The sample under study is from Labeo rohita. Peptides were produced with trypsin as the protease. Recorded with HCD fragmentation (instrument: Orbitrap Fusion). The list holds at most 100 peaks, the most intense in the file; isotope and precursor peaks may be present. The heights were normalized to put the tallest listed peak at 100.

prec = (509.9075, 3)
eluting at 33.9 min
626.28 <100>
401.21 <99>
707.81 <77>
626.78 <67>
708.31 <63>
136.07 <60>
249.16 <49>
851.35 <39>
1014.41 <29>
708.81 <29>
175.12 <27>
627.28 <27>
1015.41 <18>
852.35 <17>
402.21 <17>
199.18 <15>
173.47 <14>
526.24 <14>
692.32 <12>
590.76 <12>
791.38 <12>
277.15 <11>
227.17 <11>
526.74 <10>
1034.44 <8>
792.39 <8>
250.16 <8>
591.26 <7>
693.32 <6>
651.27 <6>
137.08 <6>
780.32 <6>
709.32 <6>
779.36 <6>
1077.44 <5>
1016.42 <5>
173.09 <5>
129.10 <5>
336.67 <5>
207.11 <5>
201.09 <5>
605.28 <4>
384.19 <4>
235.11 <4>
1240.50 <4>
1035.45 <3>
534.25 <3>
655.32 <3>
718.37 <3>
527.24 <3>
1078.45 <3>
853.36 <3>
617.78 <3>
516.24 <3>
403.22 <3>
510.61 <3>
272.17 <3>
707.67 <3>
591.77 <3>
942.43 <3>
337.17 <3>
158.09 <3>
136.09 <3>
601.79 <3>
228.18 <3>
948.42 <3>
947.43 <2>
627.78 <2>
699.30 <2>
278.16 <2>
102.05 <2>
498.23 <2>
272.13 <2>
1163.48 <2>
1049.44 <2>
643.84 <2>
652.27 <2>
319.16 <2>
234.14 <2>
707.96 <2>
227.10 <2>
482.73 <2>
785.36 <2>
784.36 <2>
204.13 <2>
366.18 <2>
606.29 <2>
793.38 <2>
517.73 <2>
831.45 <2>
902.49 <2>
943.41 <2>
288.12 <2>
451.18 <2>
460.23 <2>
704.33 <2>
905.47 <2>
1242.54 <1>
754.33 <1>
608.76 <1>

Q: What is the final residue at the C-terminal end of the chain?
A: Arginine (R)

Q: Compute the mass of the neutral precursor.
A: By the relation M = (m/z − 1.00728) × 3, M is 1526.701 Da.

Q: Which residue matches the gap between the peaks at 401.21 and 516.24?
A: Spacing 115.03 -> aspartate (D), residue mass 115.03.

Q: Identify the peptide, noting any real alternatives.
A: IYAESYERDPER
Confidence: very strong, 99%

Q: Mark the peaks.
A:
ion	m/z
E immonium	102.05
Y immonium	136.07
Y immonium 13C	137.08
y1-NH3	158.09
AE-CO internal	173.09
y1	175.12
AE internal	201.09
YA-CO internal	207.11
PE internal	227.10
YA internal	235.11
a2	249.16
a2 13C	250.16
RD internal	272.13
b2	277.15
b2 13C	278.16
AES internal	288.12
y5²⁺	336.67
y5²⁺ 13C	337.17
y3-NH3	384.19
y3	401.21
y3 13C	402.21
y3 13C2	403.22
YAES internal	451.18
y7²⁺	482.73
y4-H2O	498.23
y4	516.24
y8-NH3²⁺	517.73
y8²⁺	526.24
y8²⁺ 13C	526.74
y8²⁺ 13C2	527.24
y9²⁺	590.76
y9²⁺ 13C	591.26
y9²⁺ 13C2	591.77
y10²⁺	626.28
y10²⁺ 13C	626.78
y10²⁺ 13C2	627.28
y5-NH3	655.32
y11-NH3²⁺	699.30
y11²⁺	707.81
y11²⁺ 13C	708.31
y11²⁺ 13C2	708.81
y11²⁺ 13C3	709.32
y6-NH3	784.36
y6-NH3 13C	785.36
y8-NH3	1034.44
y8-NH3 13C	1035.45
y9-NH3	1163.48

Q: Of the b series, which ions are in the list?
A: b2.